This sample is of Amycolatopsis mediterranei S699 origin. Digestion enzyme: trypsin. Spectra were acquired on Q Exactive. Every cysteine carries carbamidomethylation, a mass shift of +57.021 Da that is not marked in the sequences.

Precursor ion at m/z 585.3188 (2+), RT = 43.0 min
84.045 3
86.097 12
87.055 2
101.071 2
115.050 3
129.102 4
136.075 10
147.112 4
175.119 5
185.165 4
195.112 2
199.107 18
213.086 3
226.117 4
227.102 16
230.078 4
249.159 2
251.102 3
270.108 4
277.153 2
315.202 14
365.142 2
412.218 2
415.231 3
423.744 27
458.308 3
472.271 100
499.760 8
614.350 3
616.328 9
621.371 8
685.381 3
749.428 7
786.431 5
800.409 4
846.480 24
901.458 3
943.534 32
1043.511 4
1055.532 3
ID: PEPPQYLVAR (prob. 99%)
Monoisotopic mass: 1168.6241 Da | Mass error: -0.9 ppm | Explained intensity: 75% | Cleavages seen: 6 of 9 | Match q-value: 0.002 | Taxon: Amycolatopsis mediterranei | Cleavage: one end was not made by the enzyme | Order not shown by the fragments: P1-E2, L7-A9
Ion assignments:
175.119 y1
458.308 y4
621.371 y5
749.428 y6
846.480 y7
423.744 y7^2+
943.534 y8
472.271 y8^2+
227.102 b2
415.231 y7-NH3^2+
199.107 a2
195.112 internal PP
226.117 internal PQ
249.159 internal YL-CO
277.153 internal YL
84.045 imm. E-H2O
86.097 imm. L/I
101.071 imm. Q
136.075 imm. Y